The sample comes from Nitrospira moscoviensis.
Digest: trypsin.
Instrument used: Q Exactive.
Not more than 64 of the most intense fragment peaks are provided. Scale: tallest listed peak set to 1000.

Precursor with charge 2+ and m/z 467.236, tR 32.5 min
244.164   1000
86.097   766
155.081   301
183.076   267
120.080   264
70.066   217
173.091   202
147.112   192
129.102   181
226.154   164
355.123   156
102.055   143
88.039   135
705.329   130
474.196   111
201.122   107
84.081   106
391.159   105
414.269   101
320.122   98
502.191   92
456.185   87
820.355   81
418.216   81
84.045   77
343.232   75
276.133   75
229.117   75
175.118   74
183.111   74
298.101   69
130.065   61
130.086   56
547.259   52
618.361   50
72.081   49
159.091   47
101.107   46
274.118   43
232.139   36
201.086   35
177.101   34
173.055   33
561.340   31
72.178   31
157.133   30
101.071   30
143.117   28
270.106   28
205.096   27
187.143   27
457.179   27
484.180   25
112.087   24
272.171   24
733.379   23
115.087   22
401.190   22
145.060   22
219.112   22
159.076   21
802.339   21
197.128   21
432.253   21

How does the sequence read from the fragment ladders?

Precursor m/z 467.236 at 2+ works out to 932.457 Da neutral mass.

y-ion series, C-terminus onward, starting at 19.018 (water plus a proton):
y1 147.112: +128.094 = K
y2 244.164: +97.052 = P
y3 343.232: +99.068 = V
y4 414.269: +71.037 = A
y5 561.340: +147.071 = F
y6 618.361: +57.021 = G
y7 733.379: +115.018 = D
From the last y ion to the intact peptide (MH+): 200.09 = maybe A + E; order not shown

So far the sequence reads (200.09 Da)DGFAVPK, with masses in place of the unread parts.

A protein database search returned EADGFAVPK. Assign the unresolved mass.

EA weighs 200.080, for the gap of 200.09.
The whole peptide comes to 932.460 Da, against 932.457 measured.

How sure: confident
Fragment matches: imm P (70.066), imm V (72.081), imm E-H2O (84.045), imm K-NH3 (84.081), imm D (88.039), imm K (101.107), a1 (102.055), imm F (120.080), y1-H2O (129.102), y1-NH3 (130.086), internal DG-CO (145.060), y1 (147.112), internal DG (173.055), a2 (173.091), internal GF-CO (177.101), b2-H2O (183.076), internal VP (197.128), b2 (201.086), internal GF (205.096), internal FA (219.112), y2-H2O (226.154), y2 (244.164), internal GFA (276.133), b3-H2O (298.101), internal DGF (320.122), y3 (343.232), b4-H2O (355.123), internal ADGF (391.159), y4 (414.269), b5-H2O (502.191), y5 (561.340), y6 (618.361), y7 (733.379)